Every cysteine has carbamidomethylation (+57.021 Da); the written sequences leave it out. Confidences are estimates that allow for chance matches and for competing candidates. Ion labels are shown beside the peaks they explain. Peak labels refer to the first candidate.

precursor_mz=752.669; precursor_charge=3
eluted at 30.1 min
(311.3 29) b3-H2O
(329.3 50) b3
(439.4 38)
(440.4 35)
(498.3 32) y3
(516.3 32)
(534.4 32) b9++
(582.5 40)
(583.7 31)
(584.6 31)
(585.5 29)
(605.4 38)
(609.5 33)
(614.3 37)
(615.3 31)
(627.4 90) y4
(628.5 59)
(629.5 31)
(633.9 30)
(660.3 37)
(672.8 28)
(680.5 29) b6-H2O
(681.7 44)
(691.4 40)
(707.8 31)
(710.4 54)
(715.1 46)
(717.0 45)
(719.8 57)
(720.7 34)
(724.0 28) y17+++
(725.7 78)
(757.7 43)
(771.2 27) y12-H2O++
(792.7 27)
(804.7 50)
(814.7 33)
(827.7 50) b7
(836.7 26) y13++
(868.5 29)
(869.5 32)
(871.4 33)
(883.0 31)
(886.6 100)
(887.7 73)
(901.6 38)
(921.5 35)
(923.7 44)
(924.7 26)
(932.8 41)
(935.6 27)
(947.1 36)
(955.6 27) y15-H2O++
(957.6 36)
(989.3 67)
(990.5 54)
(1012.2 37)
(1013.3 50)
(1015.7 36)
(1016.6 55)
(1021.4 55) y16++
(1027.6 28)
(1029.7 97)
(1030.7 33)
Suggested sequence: SKIQKLESDVSTQM[Oxidation]EYCR plus a calcium ion in place of two protons (+37.947 Da), site not determined (confidence 40%)

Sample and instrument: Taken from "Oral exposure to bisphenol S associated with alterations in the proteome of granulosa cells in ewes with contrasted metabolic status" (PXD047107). Derived from Ovis aries. Sample details: strain: Ile-de-France; material: granulosa cells from preovulatory follicles; fraction: gel band 2. The peptides come from proteins digested with trypsin. Source instrument: LTQ Orbitrap Velos. Low-resolution MS/MS; allow 0.5 m/z on fragment masses.